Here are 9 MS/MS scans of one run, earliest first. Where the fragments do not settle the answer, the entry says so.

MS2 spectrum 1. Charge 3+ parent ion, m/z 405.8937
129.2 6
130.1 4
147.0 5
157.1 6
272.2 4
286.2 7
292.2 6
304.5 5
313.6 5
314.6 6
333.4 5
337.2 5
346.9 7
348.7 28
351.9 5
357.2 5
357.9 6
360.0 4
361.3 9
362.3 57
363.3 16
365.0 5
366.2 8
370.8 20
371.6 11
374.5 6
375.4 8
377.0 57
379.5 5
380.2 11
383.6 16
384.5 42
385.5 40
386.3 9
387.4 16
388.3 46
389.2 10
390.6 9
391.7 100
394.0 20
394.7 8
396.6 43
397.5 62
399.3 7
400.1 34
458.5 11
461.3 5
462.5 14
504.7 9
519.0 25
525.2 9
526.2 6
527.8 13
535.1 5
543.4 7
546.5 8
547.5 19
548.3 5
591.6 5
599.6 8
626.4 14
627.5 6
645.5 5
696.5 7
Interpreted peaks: no assignments
Best candidate: no confident match

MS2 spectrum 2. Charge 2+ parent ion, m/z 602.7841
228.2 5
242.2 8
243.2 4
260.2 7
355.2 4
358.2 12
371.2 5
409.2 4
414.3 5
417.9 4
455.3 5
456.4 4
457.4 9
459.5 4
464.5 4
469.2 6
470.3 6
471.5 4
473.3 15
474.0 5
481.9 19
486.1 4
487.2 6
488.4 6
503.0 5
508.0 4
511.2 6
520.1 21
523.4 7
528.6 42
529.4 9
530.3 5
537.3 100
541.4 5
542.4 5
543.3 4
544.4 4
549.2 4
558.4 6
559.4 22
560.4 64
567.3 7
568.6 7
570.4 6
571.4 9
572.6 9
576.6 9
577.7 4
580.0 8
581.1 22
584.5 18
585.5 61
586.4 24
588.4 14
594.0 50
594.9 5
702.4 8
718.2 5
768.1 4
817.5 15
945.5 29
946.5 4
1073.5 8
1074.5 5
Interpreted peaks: no assignments
Best candidate: unidentified

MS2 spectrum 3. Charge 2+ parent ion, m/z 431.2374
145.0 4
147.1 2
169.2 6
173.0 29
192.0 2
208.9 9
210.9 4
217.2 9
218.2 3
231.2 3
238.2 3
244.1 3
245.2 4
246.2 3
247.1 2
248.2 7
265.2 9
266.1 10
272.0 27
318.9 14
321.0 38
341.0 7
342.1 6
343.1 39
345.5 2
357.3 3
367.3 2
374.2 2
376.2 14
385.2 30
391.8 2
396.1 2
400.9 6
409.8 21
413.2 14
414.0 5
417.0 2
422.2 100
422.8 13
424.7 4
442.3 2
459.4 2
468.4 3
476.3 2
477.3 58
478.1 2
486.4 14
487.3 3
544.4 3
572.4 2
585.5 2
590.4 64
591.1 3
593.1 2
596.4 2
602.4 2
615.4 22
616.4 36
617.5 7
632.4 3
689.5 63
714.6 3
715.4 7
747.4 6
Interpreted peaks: no assignments
Best candidate: unassigned

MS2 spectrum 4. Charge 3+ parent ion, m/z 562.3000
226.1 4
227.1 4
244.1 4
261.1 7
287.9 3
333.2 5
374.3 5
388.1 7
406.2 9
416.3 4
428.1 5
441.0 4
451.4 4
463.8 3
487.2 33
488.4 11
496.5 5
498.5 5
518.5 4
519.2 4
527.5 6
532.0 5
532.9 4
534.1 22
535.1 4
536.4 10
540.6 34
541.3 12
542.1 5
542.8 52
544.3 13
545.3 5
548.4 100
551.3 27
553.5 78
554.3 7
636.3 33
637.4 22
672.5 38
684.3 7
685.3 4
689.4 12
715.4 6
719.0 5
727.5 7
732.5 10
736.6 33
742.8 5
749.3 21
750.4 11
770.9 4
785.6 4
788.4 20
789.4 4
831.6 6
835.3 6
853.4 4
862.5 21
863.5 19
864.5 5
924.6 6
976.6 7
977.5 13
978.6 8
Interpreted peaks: no assignments
Best candidate: unknown

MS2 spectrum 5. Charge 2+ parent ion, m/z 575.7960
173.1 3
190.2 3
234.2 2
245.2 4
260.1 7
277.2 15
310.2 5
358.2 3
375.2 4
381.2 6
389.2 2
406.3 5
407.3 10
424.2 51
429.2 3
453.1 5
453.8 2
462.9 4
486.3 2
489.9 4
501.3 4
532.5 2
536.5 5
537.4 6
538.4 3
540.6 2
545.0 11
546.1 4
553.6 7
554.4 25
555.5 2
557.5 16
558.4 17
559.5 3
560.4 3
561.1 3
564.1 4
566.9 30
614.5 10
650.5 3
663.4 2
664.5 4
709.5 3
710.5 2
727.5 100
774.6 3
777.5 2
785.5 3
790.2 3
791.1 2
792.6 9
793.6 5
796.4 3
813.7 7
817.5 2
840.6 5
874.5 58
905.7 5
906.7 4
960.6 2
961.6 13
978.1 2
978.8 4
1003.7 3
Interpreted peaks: no assignments
Best candidate: unknown

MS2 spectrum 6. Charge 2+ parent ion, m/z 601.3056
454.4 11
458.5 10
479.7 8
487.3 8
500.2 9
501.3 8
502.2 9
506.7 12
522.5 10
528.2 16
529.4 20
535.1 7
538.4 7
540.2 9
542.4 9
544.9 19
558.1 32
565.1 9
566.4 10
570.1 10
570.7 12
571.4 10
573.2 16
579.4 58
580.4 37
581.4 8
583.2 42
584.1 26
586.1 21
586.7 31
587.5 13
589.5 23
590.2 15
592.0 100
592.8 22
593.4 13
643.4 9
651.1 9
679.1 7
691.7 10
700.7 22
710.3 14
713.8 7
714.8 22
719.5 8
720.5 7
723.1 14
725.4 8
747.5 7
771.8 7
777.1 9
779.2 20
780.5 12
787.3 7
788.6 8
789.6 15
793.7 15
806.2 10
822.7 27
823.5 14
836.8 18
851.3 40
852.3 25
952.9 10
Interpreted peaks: no assignments
Best candidate: not identified

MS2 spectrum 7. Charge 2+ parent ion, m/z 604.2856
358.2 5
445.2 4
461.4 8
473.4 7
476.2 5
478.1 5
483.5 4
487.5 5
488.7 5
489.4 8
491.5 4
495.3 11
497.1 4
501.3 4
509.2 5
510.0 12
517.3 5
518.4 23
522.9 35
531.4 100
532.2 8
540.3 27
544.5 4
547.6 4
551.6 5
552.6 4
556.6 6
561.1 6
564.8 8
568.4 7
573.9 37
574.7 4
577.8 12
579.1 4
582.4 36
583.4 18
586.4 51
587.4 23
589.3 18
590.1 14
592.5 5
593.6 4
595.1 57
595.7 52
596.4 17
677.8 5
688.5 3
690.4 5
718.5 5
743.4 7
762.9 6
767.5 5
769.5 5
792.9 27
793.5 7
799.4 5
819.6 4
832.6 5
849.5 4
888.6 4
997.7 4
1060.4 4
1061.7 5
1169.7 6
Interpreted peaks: no assignments
Best candidate: unidentified

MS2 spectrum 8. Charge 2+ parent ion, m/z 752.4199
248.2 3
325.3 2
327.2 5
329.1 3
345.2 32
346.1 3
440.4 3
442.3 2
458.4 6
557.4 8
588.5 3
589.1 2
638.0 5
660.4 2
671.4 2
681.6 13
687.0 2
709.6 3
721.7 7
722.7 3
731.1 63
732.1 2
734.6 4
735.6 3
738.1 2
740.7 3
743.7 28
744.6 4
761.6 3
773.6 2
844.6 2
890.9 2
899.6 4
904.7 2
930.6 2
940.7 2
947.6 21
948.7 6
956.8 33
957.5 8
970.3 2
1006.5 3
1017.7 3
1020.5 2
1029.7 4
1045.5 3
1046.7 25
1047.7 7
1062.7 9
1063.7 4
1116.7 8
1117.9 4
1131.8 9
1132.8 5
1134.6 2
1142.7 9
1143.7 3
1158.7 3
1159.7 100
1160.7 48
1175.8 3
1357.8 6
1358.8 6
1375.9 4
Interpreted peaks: no assignments
Best candidate: unassigned

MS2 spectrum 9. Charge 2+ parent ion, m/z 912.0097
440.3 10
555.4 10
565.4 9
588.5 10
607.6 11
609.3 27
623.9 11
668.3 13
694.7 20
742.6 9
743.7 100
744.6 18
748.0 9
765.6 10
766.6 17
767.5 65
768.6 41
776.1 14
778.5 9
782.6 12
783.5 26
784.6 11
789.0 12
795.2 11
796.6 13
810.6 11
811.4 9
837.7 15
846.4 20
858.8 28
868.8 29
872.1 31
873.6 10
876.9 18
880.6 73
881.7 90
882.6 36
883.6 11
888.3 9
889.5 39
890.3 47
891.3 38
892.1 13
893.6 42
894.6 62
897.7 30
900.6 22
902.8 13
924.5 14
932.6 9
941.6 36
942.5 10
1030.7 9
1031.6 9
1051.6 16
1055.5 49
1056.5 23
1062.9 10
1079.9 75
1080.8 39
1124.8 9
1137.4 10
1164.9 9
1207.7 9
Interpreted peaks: no assignments
Best candidate: unknown

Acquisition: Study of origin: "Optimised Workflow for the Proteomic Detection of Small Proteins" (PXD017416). The material is from Bacillus subtilis subsp. subtilis str. 168. Experimental condition: strain: 168 trp+; material: cells; extract: Lys-C digest; method: LTQ Orbitrap Elite, CID. Fragmentation: CID. Fragments were measured at unit resolution, so match them within 0.5 m/z.